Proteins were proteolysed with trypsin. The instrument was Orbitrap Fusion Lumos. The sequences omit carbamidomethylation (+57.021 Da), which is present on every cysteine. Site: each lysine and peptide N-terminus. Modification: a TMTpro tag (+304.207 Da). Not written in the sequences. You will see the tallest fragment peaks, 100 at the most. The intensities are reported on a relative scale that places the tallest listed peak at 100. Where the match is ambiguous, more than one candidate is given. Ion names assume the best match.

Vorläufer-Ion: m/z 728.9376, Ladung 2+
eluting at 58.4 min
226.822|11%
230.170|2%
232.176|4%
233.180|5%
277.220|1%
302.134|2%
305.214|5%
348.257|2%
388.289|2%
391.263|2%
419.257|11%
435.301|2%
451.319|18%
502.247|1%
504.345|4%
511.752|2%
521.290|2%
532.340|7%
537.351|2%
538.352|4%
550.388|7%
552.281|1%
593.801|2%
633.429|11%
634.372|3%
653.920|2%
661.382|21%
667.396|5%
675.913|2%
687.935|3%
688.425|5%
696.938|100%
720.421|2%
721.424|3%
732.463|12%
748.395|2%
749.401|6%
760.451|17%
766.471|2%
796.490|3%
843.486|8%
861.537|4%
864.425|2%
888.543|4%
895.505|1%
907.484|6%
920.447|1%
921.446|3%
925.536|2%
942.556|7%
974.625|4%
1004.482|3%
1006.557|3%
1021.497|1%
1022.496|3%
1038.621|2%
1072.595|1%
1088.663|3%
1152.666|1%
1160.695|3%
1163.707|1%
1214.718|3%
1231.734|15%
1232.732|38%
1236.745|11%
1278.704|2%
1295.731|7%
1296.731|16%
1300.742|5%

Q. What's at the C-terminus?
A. Lysine, K.

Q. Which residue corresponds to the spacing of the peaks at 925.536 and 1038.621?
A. Difference 113.085, in line with leucine or isoleucine (L/I) (residue mass 113.084).

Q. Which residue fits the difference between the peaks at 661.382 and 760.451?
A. That is a gap of 99.069, so it matches valine (V) (residue mass 99.068).

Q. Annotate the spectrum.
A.
- y(1), 451.319
- y(2), 550.388
- y(4), 796.490
- y(5), 925.536
- y(6), 1038.621
- b(1), 419.257
- b(2), 532.340
- b(3), 661.382
- b(4), 760.451
- b(5), 907.484
- b(6), 1006.557
- y(3)-CH4SO, 633.429
- y(5)-CH4SO, 861.537
- y(6)-CH4SO, 974.625
- b(5)-CH4SO, 843.486
- b(6)-CH4SO, 942.556
- a(1), 391.263
- a(2), 504.345
- precursor-CH4SO++, 696.938
- precursor-NH3++, 720.421
- cleaved tag, 305.214

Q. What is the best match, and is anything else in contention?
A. NLEVM[+15.9949]VK
Match confidence: very high
Alternative assignments: -

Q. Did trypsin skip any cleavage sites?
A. It has none.

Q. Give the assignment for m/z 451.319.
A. That peak, m/z 451.319, is y(1): the last residue (K), charge 1+.